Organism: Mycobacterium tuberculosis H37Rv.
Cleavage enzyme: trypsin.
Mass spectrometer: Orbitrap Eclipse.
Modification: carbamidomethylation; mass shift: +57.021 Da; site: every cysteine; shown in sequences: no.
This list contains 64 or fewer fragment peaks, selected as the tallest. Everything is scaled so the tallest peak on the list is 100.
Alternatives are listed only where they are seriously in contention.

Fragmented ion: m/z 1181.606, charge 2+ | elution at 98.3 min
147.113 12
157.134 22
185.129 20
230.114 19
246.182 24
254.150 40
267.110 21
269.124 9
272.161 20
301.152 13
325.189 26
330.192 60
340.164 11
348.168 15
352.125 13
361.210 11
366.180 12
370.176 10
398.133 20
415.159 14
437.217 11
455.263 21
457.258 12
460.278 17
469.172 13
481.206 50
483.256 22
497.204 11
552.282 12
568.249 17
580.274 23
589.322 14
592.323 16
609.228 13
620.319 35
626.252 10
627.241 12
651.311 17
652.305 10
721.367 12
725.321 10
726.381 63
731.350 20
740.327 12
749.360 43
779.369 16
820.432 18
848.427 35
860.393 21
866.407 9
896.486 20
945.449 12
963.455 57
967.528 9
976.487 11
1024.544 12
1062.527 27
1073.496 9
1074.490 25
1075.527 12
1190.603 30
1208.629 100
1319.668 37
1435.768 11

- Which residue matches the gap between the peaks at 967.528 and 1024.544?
  For a gap of 57.016, the match is glycine (G), with residue mass 57.021.

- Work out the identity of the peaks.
  y1 +K (147.113) | y2 +V (246.182) | y3 +D (361.210) | y4 +V (460.278) | y5 +E (589.322) | y6 +H (726.381) | y8 +GI (896.486) | y9 +A (967.528) | y10 +G (1024.544) | y12 +PS (1208.629) | y14 +VQ (1435.768) | b2 +AL (185.129) | b3 +S (272.161) | y13-NH3 (1319.668) | b3-H2O (254.150) | b4-H2O (325.189) | b9-NH3 (740.327) | a2 (157.134) | int(SAA) (230.114) | int(HEV-H2O) (348.168) | int(HEV) (366.180) | int(QPSG) (370.176) | int(GIHE) (437.217) | int(HEVD) (481.206) | int(PSGAGI) (483.256)

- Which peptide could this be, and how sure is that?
  ALSAAGNGDAVVQPSGAGIHEVDVK
Posterior probability: 99%

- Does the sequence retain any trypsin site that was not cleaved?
  Zero.

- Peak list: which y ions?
  y1, y2, y3, y4, y5, y6, y8, y9, y10, y12 and y14.